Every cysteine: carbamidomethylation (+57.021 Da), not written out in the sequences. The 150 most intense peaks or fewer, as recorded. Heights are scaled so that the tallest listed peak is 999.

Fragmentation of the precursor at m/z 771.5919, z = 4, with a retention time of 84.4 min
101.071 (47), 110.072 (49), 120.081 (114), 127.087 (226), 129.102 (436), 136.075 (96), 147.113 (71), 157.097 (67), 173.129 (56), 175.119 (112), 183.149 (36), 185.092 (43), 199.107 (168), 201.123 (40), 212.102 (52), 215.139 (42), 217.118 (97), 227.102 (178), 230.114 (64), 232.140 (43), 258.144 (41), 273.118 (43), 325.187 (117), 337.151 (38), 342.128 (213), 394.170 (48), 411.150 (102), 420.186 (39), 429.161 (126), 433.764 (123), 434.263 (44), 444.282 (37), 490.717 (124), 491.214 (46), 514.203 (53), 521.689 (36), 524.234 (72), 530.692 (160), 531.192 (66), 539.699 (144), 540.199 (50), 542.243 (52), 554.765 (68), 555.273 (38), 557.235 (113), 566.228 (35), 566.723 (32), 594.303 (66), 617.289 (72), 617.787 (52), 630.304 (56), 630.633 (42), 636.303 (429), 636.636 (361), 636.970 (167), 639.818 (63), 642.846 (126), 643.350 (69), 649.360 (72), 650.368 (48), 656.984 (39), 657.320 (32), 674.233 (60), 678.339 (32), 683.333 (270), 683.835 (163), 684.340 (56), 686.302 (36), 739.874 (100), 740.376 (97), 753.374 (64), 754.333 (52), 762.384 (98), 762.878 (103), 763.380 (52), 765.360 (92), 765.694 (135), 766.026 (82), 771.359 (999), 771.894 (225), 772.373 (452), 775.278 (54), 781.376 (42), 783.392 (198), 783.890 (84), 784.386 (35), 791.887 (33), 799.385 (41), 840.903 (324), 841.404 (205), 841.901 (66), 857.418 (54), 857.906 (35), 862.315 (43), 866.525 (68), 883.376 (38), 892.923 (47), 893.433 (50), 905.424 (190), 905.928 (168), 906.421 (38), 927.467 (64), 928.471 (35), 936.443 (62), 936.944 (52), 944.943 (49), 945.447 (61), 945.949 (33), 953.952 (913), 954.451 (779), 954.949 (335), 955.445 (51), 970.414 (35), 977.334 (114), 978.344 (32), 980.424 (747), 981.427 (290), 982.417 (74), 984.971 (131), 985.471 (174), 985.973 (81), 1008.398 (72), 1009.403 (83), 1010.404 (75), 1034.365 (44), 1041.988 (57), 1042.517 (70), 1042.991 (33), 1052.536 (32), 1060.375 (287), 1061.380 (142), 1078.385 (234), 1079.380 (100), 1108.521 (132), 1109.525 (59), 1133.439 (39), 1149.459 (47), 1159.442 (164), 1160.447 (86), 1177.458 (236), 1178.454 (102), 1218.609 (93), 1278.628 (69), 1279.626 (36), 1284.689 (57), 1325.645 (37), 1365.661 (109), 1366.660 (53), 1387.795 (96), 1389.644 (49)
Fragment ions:
- y16++, 953.952
- y16++ isotope, 954.451
- y7+, 980.424
- y16+++, 636.303
- y16+++ isotope, 636.636
- y16++ 2nd isotope, 954.949
- y14++, 840.903
- y7+ isotope, 981.427
- b10-H2O+, 1060.375
- y11++, 683.333
- b11+, 1177.458
- b10+, 1078.385
- internal PED, 342.128
- y14++ isotope, 841.404
- y13++, 783.392
- y15++, 905.424
- internal PE, 227.102
- internal PE-CO, 199.107
- y15++ isotope, 905.928
- y16+++ 2nd isotope, 636.970
- b11-H2O+, 1159.442
- y11++ isotope, 683.835
- b10-H2O++, 530.692
- b10++, 539.699
- b10-H2O+ isotope, 1061.380
- y8+, 1108.521
- internal PEDS, 429.161
- y7++, 490.717
- imm. F, 120.081
- b9+, 977.334
- y1+, 175.119
- y11+, 1365.661
- b11+ isotope, 1178.454
- b10+ isotope, 1079.380
- y12++, 739.874
- y12++ isotope, 740.376
- imm. Y, 136.075
- b11-H2O+ isotope, 1160.447
- y13++ isotope, 783.890
- y10+, 1278.628
- y8++, 554.765
- y4+, 594.303
- y14++ 2nd isotope, 841.901
- b10-H2O++ isotope, 531.192
- y10++, 639.818
- y16-H2O++ isotope, 945.447
- b6+, 674.233
- y8+ isotope, 1109.525
- y11++ 2nd isotope, 684.340
- internal TV-CO, 173.129
- b7+, 775.278
- y11+ isotope, 1366.660
- b5+, 514.203
- internal PEDSI, 542.243
- y16++ 3rd isotope, 955.445
- b10++ isotope, 540.199
- y16-H2O++, 944.943
- imm. H, 110.072
- a11+, 1149.459
- imm. Q, 101.071
- y7++ isotope, 491.214
- b8+, 862.315
- internal ISG, 258.144
- internal TV, 201.123
- internal YQQ, 420.186
- y6+, 883.376
- y15++ 2nd isotope, 906.421
- y10+ isotope, 1279.626
- y13++ 2nd isotope, 784.386
- b26+++, 970.414
- y16-H2O++ 2nd isotope, 945.949
- b9+ isotope, 978.344
Peptide matches:
* GDGFHCTSDTVPEDSISGLKPCEYQQR (confidence 99%)
Modified residues: only the fixed ones
Mass error: -0.4 ppm
Backbone bonds with an ion: 18 of 26
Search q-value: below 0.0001
Precursor neutral mass: 3082.338 Da
Order not shown by the fragments: G1-H5, G18-L19, C22-E23, Y24-Q26

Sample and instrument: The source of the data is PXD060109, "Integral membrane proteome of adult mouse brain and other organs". The material is from Mus musculus. Protease: trypsin.